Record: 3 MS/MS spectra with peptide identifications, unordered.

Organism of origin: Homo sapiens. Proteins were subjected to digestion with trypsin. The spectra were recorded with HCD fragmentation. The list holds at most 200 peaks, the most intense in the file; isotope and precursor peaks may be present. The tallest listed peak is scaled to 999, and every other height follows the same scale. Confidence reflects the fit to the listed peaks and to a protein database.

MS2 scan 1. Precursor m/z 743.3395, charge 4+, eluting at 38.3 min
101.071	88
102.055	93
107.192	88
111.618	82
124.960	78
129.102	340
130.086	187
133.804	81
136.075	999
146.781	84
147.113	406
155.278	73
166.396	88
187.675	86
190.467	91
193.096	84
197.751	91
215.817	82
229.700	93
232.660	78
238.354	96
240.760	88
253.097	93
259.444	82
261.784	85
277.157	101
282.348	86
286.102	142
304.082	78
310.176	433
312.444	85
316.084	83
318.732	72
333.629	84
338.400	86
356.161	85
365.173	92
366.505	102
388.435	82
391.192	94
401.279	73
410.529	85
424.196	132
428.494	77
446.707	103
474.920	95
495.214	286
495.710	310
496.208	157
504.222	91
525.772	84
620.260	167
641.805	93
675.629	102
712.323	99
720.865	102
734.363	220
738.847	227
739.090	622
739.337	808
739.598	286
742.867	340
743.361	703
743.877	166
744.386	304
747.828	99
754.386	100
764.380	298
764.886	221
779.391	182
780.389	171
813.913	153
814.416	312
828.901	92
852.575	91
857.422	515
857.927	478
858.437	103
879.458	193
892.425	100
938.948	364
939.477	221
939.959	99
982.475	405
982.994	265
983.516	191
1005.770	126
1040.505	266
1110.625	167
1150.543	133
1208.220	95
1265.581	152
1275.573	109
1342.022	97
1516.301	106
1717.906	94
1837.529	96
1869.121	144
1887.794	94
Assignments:
147.11 → y1 +K
310.18 → y2 +Y
754.39 → y6
982.48 → y8 +DI
720.87 → y12(2+)
764.38 → y13(2+) +S
813.91 → y14(2+) +V
857.42 → y15(2+) +S
938.95 → y16(2+) +Y
365.17 → b6(2+)
446.71 → b7(2+) +Y
504.22 → b8(2+) +N[Deamidated]
129.10 → y1-H2O
130.09 → y1-NH3
712.32 → b6-NH3
356.16 → b6-H2O(2+)
495.21 → b8-H2O(2+)
495.71 → b8-NH3(2+)
620.26 → b10-H2O(2+)
101.07 → a1
738.85 → precursor-H2O(4+)
739.09 → precursor-NH3(4+)
277.16 → int(IY)
102.06 → imm(E)
136.08 → imm(Y)
496.21 → b8-NH3(2+)+i
739.34 → precursor-NH3(4+)+i
764.89 → y13(2+)+i
857.93 → y15(2+)+i
Shortlist:
- QDKHYGYN[Deamidated]SYSVSNSEKDIMAEIYK: 0.90
- Q[Deamidated]DKHYGYNSYSVSNSEKDIMAEIYK: 0.05
Share of listed intensity explained: 48% | From protein: Cathepsin B (CTSB, P07858) | Order not fixed by the main ion series: Q1-G6, N14-K17, D18-I19, M20-I23

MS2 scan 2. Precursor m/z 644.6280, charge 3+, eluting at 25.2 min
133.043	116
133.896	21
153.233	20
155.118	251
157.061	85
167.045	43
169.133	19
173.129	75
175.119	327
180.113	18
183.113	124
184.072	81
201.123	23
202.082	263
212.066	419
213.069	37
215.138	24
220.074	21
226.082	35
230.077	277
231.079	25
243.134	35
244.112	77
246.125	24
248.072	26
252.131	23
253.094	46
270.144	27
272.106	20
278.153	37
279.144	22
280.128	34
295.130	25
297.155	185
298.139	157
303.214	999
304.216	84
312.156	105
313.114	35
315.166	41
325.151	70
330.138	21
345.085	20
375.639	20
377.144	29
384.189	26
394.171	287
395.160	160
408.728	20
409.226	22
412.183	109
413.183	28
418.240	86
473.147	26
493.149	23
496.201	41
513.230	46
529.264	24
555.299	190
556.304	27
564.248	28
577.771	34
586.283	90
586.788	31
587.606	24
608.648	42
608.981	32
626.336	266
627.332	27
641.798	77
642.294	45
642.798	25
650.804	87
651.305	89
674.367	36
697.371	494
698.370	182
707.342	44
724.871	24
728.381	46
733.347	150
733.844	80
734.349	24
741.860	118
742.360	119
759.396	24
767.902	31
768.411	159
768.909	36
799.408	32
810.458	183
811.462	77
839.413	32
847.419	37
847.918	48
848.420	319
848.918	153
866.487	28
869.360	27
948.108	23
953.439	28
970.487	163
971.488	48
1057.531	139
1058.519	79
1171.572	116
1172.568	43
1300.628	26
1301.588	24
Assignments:
175.12 → y1 +R
303.21 → y2 +K
418.24 → y3 +D
555.30 → y4 +H
278.15 → y4(2+)
626.34 → y5 +A
697.37 → y6 +A
810.46 → y7 +I
970.49 → y8 +C[Carbamidomethyl]
529.26 → y9(2+) +S
1171.57 → y10 +N
586.28 → y10(2+)
650.80 → y11(2+) +E
707.34 → y12(2+) +I
577.77 → y10-NH3(2+)
641.80 → y11-H2O(2+)
133.04 → imm(C(cam))
304.22 → y2+i
556.30 → y4+i
586.79 → y10(2+)+i
651.31 → y11(2+)+i
698.37 → y6+i
811.46 → y7+i
971.49 → y8+i
1172.57 → y10+i
Shortlist:
- [Carbamyl]-N[Deamidated]SLC[Carbamidomethyl]IENSC[Carbamidomethyl]IAAHDKR: 0.99
Share of listed intensity explained: 40% | From protein: Transforming growth factor-beta-induced protein ig-h3 (TGFBI, Q15582) | Order not fixed by the main ion series: N1-C4

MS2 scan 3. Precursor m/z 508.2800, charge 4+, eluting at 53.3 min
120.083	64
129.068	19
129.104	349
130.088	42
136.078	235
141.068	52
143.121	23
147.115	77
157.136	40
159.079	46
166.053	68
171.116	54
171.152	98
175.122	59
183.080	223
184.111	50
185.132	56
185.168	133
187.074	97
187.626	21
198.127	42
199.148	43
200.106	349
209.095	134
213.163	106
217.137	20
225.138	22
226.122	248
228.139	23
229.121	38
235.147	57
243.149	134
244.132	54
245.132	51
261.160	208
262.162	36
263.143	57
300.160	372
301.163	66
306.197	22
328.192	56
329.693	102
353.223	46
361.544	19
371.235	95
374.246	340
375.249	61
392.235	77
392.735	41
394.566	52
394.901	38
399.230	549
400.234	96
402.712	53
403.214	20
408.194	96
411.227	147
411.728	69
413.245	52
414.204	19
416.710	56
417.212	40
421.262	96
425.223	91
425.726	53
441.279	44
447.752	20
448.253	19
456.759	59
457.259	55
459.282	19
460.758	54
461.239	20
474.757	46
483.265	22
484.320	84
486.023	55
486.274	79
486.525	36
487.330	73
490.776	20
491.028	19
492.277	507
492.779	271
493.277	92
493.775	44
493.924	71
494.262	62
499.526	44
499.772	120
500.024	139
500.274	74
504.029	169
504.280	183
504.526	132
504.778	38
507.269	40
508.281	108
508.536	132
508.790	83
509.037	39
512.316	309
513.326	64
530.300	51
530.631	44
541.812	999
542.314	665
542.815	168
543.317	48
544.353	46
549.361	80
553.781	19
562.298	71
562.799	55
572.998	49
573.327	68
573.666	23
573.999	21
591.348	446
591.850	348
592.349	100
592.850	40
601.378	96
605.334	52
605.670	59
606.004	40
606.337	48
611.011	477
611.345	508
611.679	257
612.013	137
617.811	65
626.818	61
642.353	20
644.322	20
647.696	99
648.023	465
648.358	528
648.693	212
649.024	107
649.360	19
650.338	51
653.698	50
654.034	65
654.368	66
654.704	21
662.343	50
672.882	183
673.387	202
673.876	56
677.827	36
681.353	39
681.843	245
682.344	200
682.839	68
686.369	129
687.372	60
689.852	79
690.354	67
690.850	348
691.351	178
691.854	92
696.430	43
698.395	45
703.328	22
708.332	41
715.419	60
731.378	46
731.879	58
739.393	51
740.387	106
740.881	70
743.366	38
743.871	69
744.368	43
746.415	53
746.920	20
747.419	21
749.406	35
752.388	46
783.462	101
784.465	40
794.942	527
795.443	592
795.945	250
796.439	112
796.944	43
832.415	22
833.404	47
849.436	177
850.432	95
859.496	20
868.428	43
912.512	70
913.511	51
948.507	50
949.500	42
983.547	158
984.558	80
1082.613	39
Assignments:
175.12 → y1 +R
421.26 → y3 +FV
549.36 → y4 +K
696.43 → y5 +F
783.46 → y6 +S
392.24 → y6(2+)
912.51 → y7 +E
456.76 → y7(2+)
983.55 → y8 +A
492.28 → y8(2+)
1082.61 → y9 +V
541.81 → y9(2+)
361.54 → y9(3+)
591.35 → y10(2+) +V
394.57 → y10(3+)
672.88 → y11(2+) +Y
746.42 → y12(2+) +F
794.94 → y13(2+) +P
530.30 → y13(3+)
573.00 → y14(3+) +K
611.01 → y15(3+) +N
653.70 → y16(3+) +Q
200.11 → b2 +AQ
686.37 → b6
849.44 → b7 +Y
425.22 → b7(2+)
948.51 → b8 +V
474.76 → b8(2+)
447.75 → y7-H2O(2+)
183.08 → b2-NH3
832.42 → b7-NH3
416.71 → b7-NH3(2+)
504.03 → precursor-NH3(4+)
508.28 → precursor(4+)
300.16 → int(VAE)
399.23 → int(VVAE)
507.27 → int(PFYV)
606.34 → int(PFYVV)
120.08 → imm(F)
136.08 → imm(Y)
301.16 → int(VAE)+i
392.74 → y6(2+)+i
394.90 → y10(3+)+i
400.23 → int(VVAE)+i
417.21 → b7-NH3(2+)+i
425.73 → b7(2+)+i
448.25 → y7-H2O(2+)+i
457.26 → y7(2+)+i
492.78 → y8(2+)+i
493.28 → y8(2+)+2i
493.78 → y8(2+)+3i
504.28 → precursor-NH3(4+)+i
504.53 → precursor-NH3(4+)+2i
504.78 → precursor-NH3(4+)+3i
508.54 → precursor(4+)+i
508.79 → precursor(4+)+2i
509.04 → precursor(4+)+3i
530.63 → y13(3+)+i
542.31 → y9(2+)+i
542.82 → y9(2+)+2i
543.32 → y9(2+)+3i
591.85 → y10(2+)+i
592.35 → y10(2+)+2i
592.85 → y10(2+)+3i
611.35 → y15(3+)+i
611.68 → y15(3+)+2i
612.01 → y15(3+)+3i
654.03 → y16(3+)+i
654.37 → y16(3+)+2i
654.70 → y16(3+)+3i
673.39 → y11(2+)+i
687.37 → b6+i
746.92 → y12(2+)+i
747.42 → y12(2+)+2i
784.47 → y6+i
795.44 → y13(2+)+i
795.95 → y13(2+)+2i
796.44 → y13(2+)+3i
850.43 → b7+i
913.51 → y7+i
984.56 → y8+i
Shortlist:
- AQNKPFYVVAESFKFVR: 0.99
Share of listed intensity explained: 56% | From protein: Translation initiation factor eIF2B subunit alpha (EIF2B1, Q14232) | Order not fixed by the main ion series: F15-V16